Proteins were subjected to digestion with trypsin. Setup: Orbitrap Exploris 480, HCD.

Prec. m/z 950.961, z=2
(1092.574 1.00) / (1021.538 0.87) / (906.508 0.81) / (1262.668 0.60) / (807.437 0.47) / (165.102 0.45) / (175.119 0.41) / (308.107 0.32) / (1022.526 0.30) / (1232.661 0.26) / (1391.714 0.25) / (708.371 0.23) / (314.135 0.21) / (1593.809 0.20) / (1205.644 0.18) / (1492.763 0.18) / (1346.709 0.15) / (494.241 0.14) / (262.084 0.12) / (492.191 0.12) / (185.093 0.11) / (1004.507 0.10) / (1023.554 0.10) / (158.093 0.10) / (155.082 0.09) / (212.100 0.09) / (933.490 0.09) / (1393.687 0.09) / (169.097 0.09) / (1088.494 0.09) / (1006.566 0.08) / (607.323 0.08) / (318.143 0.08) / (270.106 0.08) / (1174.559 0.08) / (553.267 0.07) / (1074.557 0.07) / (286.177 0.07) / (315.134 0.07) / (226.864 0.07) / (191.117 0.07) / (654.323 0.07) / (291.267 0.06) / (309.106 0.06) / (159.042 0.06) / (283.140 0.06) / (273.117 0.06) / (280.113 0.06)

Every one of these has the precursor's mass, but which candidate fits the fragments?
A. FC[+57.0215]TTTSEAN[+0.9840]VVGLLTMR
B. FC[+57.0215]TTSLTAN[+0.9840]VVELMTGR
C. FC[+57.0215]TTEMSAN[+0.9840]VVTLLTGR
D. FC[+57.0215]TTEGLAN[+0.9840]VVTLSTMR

Choice D (FC[+57.0215]TTEGLAN[+0.9840]VVTLSTMR). b and y ions matched: 5 for A, 5 for B, 6 for C and 14 for D.

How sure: 0.99
Peaks accounted for: 158.093: y1-NH3, 175.119: y1, 262.084: internal C[+57.0215]T, 280.113: a2, 308.107: b2, 492.191: b4-H2O, 494.241: y4, 607.323: y5, 708.371: y6, 807.437: y7, 906.508: y8, 1004.507: y9-NH3, 1021.538: y9, 1074.557: y10-H2O, 1092.574: y10, 1205.644: y11, 1262.668: y12, 1391.714: y13, 1492.763: y14, 1593.809: y15